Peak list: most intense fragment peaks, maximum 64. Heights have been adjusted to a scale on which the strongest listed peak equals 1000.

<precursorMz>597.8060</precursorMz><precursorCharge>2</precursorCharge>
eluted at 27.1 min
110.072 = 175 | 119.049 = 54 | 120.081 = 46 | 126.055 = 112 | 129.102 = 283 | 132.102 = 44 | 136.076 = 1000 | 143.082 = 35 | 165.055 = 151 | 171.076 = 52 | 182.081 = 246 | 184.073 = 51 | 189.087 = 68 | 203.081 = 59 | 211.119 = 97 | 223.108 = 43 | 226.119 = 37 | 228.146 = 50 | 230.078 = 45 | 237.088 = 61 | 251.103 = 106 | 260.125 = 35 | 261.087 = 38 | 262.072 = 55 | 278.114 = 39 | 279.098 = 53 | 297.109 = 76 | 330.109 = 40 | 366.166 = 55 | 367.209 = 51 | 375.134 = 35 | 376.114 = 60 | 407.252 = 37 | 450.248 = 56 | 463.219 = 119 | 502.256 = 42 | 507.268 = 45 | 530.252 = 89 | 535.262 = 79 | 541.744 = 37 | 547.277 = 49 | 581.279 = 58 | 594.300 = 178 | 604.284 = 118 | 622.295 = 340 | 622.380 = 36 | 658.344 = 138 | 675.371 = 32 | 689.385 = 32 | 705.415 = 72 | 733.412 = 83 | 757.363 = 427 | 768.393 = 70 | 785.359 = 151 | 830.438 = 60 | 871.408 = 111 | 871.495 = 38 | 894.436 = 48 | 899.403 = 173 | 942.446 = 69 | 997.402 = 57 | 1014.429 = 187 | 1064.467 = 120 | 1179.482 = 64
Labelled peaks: 182.081 = y1 +Y, 530.252 = b4, 658.344 = b5 +K, 450.248 = b7^2+ +QL, 507.268 = b8^2+ +N, 278.114 = y2-H2O, 279.098 = y2-NH3, 768.393 = b6-H2O, 502.256 = a4, 136.076 = imm. Y
Match: QRNMKQLNY
Chance of being right: 95%
Alternative assignments: nothing close
Mods: none; Chemical formula: C50H83N17O15S; Share of listed intensity explained: 27%; Bond coverage: 4 of 8; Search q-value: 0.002; Species: Homo sapiens; Stretches of unproven order: Q1-M4, Q6-L7
Probable co-eluting peptide: ARYSGSYNDY/2 at m/z 598.25, with 228.146 = b2, 297.109 = y2, 535.262 = b5, 622.295 = b6, 785.359 = b7, 899.403 = b8, 1014.429 = b9

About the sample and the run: The sample material stems from Homo sapiens. Protease treatment was omitted before the peptides were measured. The instrument was orbitrap.